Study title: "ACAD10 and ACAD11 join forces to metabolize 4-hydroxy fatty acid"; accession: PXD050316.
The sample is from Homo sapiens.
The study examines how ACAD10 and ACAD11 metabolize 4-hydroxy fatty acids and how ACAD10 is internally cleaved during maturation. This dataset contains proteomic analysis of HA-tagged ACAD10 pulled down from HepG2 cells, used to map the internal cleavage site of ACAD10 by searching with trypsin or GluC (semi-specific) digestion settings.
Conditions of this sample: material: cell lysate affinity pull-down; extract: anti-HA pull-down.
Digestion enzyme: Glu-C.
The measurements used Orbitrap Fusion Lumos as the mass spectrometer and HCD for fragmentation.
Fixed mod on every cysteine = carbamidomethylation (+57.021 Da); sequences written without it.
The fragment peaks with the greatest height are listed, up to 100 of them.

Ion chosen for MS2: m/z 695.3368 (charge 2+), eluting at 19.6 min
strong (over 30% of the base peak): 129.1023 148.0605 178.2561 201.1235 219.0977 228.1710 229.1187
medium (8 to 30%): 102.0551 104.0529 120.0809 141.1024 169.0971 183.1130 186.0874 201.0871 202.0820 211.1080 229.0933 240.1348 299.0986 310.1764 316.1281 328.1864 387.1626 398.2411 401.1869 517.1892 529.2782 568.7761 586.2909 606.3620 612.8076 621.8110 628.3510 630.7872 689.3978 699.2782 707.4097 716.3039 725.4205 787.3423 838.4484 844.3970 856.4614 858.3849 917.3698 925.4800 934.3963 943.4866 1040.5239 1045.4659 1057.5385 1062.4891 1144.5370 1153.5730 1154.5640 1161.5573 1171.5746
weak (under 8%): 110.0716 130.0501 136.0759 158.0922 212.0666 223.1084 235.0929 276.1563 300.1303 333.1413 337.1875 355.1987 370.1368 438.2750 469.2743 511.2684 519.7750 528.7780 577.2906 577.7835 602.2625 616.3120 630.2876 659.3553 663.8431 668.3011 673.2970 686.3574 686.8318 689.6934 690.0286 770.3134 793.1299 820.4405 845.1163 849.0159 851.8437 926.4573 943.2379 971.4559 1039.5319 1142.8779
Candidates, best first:
* EVVKPATMSNNAE	99%
Calculated mass: 1388.6606 Da; Matched intensity: 59%; Bond coverage: 9 of 12; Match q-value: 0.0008; From protein: Glutamyl endopeptidase (sspA, P0C1U8); Termini: one end was not made by the enzyme; Residues the ladder does not order: E1-V2, P5-T7
Interpreted peaks: 102.06 a1, 104.05 imm M, 130.05 y1-H2O, 141.10 int. PA-CO, 148.06 y1, 158.09 int. NA-CO, 169.10 int. PA, 186.09 int. NA, 201.09 y2-H2O, 201.12 a2, 202.08 int. SN, 211.11 b2-H2O, 219.10 y2, 228.17 int. VK, 229.09 int. NN, 229.12 b2, 300.13 int. NNA, 310.18 b3-H2O, 316.13 int. SNN, 328.19 b3, 333.14 y3, 387.16 int. SNNA, 398.24 int. KPAT, 401.19 int. PATM, 438.28 b4-H2O, 517.19 y5-NH3, 577.29 b11-H2O++, 577.78 b11-NH3++, 586.29 b11++, 602.26 int. PATMSN, 606.36 b6-H2O, 612.81 b12-H2O++, 621.81 b12++, 686.83 prec-NH3++, 707.41 b7-H2O, 725.42 b7, 838.45 b8-H2O, 856.46 b8, 917.37 y9-NH3, 925.48 b9-H2O, 926.46 b9-NH3, 934.40 y9, 943.49 b9, 1039.53 b10-H2O, 1045.47 y10-NH3, 1057.54 b10, 1062.49 y10, 1144.54 y11-NH3, 1153.57 b11-H2O, 1161.56 y11, 1171.57 b11